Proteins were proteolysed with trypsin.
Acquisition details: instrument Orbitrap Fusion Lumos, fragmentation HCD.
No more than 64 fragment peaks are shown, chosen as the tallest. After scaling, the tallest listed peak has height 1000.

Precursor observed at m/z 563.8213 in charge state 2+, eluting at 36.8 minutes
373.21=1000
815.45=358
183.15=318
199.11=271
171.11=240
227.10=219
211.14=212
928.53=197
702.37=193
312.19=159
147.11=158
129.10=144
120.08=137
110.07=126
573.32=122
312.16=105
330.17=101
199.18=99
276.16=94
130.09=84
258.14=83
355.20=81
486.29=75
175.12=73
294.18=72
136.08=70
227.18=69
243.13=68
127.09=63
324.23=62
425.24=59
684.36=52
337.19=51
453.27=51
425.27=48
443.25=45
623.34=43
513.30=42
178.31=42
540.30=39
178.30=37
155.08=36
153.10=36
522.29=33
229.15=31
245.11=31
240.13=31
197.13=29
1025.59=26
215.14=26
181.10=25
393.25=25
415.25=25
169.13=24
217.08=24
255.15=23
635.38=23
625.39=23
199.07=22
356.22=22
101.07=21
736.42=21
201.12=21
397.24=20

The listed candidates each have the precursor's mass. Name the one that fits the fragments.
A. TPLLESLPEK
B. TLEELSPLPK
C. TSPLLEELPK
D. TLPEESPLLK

Answer: A
Match counts for b and y ions: 13 for A, 4 for B, 4 for C and 6 for D.

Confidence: 99%
Assigned peaks: 373.21 y3; 815.45 y7; 183.15 internal PL-CO; 199.11 b2; 171.11 a2; 227.10 internal PE; 211.14 internal PL; 928.53 y8; 702.37 y6; 312.19 b3; 147.11 y1; 129.10 y1-H2O; 573.32 y5; 312.16 internal LES-H2O; 330.17 internal LES; 199.18 internal LL-CO; 276.16 y2; 130.09 y1-NH3; 258.14 y2-H2O; 355.20 y3-H2O; 486.29 y4; 294.18 b3-H2O; 227.18 internal LL; 243.13 internal LE; 324.23 internal PLL; 684.36 y6-H2O; 453.27 internal PLLE; 425.27 b4; 443.25 internal LLES; 623.34 b6-H2O; 513.30 y9++; 540.30 internal PLLES; 1025.59 y9; 215.14 internal LE-CO; 181.10 b2-H2O; 217.08 internal ES; 199.07 internal ES-H2O; 356.22 internal LLE; 736.42 b7-H2O; 201.12 internal SL